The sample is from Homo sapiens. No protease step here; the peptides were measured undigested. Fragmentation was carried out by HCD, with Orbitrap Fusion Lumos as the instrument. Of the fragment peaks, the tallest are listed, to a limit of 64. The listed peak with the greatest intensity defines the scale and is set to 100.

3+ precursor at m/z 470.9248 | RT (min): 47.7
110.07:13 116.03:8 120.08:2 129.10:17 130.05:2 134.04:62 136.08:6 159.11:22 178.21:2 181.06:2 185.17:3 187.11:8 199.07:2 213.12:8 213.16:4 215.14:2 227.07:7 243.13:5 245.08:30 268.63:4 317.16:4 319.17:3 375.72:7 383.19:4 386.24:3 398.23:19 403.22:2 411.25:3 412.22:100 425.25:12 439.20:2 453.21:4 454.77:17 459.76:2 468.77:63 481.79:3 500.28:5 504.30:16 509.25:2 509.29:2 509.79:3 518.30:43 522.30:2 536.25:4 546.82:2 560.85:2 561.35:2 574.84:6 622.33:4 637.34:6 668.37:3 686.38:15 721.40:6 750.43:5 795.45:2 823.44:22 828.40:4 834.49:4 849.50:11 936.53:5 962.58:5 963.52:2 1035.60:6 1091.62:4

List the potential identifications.
* SVKAQTAHIVLED | 0.99

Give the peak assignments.
mz,ion
134.04,y1
187.11,b2
386.24,b4
686.38,b7
823.44,b8
412.22,b8²⁺
936.53,b9
468.77,b9²⁺
1035.60,b10
518.30,b10²⁺
574.84,b11²⁺
116.03,y1-H2O
245.08,y2-H2O
668.37,b7-H2O
403.22,b8-H2O²⁺
459.76,b9-H2O²⁺
509.79,b10-NH3²⁺
159.11,a2
795.45,a8
185.17,int IV-CO
213.16,int IV
215.14,int LE-CO
243.13,int LE
110.07,immonium H

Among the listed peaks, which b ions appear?
b2, b4, b7, b8, b9, b10 and b11.